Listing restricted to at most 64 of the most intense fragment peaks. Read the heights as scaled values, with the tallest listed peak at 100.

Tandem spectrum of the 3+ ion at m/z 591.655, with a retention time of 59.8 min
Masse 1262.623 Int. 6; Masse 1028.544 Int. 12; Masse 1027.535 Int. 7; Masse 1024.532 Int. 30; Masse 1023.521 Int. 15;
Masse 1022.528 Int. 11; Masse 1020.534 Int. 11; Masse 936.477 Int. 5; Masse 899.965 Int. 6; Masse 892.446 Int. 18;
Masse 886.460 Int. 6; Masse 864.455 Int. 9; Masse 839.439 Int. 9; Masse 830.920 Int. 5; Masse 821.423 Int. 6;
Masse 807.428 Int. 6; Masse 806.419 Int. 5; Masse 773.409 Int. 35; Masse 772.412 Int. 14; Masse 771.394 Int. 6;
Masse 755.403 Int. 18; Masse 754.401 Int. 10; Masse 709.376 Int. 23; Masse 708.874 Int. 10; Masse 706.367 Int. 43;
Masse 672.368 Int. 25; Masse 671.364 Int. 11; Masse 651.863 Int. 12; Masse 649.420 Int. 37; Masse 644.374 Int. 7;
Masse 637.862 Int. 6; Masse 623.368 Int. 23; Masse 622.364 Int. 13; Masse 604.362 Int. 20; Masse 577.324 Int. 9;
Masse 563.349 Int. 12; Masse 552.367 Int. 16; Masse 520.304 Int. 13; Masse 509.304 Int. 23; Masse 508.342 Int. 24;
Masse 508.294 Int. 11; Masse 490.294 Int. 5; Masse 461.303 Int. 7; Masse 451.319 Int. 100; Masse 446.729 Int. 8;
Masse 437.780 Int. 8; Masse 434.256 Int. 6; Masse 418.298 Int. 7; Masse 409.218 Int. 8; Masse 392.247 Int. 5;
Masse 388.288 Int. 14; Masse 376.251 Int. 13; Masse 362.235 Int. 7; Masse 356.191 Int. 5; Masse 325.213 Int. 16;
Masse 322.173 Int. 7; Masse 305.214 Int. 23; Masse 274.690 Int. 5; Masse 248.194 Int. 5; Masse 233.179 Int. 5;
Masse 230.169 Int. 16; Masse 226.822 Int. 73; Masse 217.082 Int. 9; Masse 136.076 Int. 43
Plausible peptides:
#1 (tmtpro)-GQSEWMTPTK(tmtpro) (near certain)
PTMs: a TMTpro tag on the N-terminus and a TMTpro tag on K10; Molecular formula: C66[13C]14H127N15[15N]4O23S; Share of listed intensity explained: 29%; Protein match: PilZ domain-containing protein (Bd1996, Q6MLL2); Residues: 39-48; Protein's organism: Bdellovibrio bacteriovorus; Observed mass: 1771.943 Da
Assignments: intact tag 305.214; y3^2 325.213; b1 362.235; y1 451.319; b2 490.294; y2 552.367; b3 577.324; y3 649.420; b4 706.367; a5 864.455; b5 892.446
Another precursor seems to contribute: (tmtpro)-GFYTYSEDGK(tmtpro)/3 at m/z 592.31, with y2 508.342; b2 509.304; y3 623.368; b3 672.368; b4 773.409; y5 839.439; b5 936.477

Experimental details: Derived from Bdellovibrio bacteriovorus HD100. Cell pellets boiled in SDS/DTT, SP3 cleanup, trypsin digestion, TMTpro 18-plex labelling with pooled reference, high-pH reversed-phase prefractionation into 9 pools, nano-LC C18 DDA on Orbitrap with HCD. Conditions of this sample: strain: HD100 and K-12 MG1655; material: cell pellet; genotype: wild type; medium: Ca/HEPES buffer. Digestion of the proteins employed trypsin. MS/MS acquired on Orbitrap Fusion Lumos.